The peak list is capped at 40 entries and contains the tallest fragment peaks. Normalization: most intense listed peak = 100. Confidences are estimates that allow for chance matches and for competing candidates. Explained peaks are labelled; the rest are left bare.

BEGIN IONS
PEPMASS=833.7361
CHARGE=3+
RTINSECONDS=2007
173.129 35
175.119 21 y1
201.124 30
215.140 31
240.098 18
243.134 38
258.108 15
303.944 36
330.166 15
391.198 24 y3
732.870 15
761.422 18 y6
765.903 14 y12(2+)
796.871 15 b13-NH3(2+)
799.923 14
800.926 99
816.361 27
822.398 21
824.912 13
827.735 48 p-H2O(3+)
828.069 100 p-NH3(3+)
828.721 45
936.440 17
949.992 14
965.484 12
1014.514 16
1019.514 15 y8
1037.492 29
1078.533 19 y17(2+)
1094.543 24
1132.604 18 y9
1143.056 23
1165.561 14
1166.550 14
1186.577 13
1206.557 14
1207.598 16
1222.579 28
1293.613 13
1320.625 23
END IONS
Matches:
#1 QSQEEETHRLEIEELEKSER: fairly high, 90%
Modifications: none; Theoretical neutral mass: 2498.1885 Da; Error: -0.8 ppm; Intensity explained: 29%; From protein: Titin (Ttn, A2ASS6); Residues: 9503-9522; Species: Mus musculus; Neutral mass: 2498.186 Da; Order taken from the database: Q1-Q3, E4-H8, R9-E11, L15-K17, S18-E19

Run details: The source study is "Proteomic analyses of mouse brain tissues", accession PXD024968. This one is from Mus musculus. enzyme=trypsin. Instrument: Q Exactive HF; fragmentation: HCD.